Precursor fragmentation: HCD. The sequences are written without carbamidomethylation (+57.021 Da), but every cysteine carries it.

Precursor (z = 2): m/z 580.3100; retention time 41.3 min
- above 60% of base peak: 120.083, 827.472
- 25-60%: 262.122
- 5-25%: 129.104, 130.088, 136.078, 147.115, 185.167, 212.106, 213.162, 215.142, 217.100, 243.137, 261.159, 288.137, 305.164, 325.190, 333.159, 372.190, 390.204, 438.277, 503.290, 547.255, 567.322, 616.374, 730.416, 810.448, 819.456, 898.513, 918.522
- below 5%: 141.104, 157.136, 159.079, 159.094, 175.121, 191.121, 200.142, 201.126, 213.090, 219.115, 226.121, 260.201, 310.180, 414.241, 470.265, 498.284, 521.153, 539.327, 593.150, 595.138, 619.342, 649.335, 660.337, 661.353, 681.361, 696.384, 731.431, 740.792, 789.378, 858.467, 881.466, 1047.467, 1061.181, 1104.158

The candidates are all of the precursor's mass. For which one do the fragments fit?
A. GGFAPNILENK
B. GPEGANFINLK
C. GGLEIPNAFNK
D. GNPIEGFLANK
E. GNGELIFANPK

It's A: GGFAPNILENK.

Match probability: 90%
Identified fragments:
147.12	y1
261.16	y2
390.20	y3
503.29	y4
616.37	y5
730.42	y6
827.47	y7
414.24	y7²⁺
898.51	y8
262.12	b3
333.16	b4
129.10	y1-H2O
130.09	y1-NH3
372.19	y3-H2O
810.45	y7-NH3
881.47	b9-H2O
305.16	a4
191.12	FA-CO internal
212.11	PN internal
215.14	LE-CO internal
219.12	FA internal
243.14	LE internal
325.19	PNI internal
438.28	PNIL internal
470.27	NILE internal
567.32	PNILE internal
681.36	PNILEN internal
120.08	Imm-F